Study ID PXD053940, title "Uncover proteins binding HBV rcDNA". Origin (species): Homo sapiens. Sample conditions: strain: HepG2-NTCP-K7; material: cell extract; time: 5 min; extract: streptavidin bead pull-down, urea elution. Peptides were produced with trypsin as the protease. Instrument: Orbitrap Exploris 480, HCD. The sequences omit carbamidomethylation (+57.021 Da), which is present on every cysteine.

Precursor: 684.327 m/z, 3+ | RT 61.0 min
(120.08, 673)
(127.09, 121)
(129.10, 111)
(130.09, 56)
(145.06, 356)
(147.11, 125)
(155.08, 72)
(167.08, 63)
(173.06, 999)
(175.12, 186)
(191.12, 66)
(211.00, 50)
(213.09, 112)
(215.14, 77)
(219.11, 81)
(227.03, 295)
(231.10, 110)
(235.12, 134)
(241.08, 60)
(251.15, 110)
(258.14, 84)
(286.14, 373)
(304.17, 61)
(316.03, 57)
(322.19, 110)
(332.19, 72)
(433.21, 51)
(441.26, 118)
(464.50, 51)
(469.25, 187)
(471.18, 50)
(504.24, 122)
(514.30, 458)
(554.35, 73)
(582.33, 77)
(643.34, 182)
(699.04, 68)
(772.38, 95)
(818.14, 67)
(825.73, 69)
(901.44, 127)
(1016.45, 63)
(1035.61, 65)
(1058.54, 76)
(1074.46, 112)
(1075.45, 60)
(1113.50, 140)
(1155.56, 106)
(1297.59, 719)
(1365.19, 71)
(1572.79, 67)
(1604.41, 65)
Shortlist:
#1 [+43.0058]-ELFALHPSPDEEEPIER: good
Theoretical neutral mass: 2049.9643 Da; Bond coverage: 11 of 16; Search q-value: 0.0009; Observed mass: 2049.959 Da; Residues whose order the peaks leave open: L5-H6, P7-S8, D10-E11, P14-E16
Explained peaks: 175.12 [y1] | 514.30 [y4] | 643.34 [y5] | 772.38 [y6] | 1016.45 [y8] | 1113.50 [y9] | 1297.59 [y11] | 173.06 [b1] | 286.14 [b2] | 433.21 [b3] | 504.24 [b4] | 145.06 [a1] | 258.14 [a2] | 191.12 [internal-FA-CO] | 213.09 [internal-PD] | 219.11 [internal-FA] | 235.12 [internal-HP] | 251.15 [internal-LH] | 322.19 [internal-ALH] | 332.19 [internal-LFA] | 469.25 [internal-FALH] | 120.08 [immonium F]